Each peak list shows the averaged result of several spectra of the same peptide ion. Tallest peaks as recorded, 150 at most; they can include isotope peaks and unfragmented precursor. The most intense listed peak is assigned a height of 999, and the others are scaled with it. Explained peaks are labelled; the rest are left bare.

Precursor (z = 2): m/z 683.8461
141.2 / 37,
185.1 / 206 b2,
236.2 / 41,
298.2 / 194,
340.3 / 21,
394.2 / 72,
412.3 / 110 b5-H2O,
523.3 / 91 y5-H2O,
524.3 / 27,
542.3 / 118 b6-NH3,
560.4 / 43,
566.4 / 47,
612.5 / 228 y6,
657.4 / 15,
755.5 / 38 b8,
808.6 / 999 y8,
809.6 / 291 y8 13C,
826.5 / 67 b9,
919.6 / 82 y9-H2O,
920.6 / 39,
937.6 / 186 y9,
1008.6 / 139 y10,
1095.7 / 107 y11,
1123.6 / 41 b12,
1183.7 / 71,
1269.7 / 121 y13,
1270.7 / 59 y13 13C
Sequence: PSSSAEPVAPAEPK, confident
Formula: C59H95N15O22
Bond coverage: 9 of 13

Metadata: Organism: Zea mays. The technique used to fragment the peptides was HCD. Fragment masses are of low resolution, good to about 0.5 m/z.